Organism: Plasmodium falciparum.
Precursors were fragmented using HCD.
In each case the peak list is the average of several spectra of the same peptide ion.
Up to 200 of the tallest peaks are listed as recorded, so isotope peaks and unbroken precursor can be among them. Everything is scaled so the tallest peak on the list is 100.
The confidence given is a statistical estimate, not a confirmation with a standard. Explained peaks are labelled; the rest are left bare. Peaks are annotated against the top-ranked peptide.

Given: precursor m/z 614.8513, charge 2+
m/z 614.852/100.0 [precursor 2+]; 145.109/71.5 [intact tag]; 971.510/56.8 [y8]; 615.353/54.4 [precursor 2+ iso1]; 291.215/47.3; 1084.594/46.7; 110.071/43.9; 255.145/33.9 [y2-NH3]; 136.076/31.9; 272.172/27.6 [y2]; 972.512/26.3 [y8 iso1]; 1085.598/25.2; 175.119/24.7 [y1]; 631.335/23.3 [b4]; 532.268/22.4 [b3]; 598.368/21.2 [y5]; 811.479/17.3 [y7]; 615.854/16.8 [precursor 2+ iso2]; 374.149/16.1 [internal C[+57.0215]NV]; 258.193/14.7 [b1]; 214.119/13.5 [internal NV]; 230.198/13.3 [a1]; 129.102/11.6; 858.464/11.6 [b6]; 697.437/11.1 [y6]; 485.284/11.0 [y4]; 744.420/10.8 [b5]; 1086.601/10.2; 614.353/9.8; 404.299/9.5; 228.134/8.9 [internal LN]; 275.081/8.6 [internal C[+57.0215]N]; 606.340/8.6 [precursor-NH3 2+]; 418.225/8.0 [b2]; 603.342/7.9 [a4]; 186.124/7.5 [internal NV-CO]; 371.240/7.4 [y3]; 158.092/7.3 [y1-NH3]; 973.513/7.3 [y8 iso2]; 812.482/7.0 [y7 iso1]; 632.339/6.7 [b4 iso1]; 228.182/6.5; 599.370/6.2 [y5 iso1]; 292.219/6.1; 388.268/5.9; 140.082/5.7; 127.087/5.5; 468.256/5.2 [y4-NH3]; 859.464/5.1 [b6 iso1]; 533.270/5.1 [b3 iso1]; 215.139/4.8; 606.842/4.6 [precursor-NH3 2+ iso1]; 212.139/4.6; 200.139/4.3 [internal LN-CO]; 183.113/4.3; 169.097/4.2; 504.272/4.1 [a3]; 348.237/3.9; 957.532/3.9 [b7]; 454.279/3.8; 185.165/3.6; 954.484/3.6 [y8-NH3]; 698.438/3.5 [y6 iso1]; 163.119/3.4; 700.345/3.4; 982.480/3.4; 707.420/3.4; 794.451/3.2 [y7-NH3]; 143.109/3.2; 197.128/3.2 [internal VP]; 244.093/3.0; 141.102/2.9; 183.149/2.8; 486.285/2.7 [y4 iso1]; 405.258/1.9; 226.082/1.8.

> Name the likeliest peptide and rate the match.
  [+144.1021]-IC[+57.0215]NVLNVPR [0.99]

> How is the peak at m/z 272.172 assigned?
What appears at m/z 272.172 is y2, namely the last 2 residues (PR), charge 1+.

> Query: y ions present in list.
y1, y2, y3, y4, y5, y6, y7 and y8.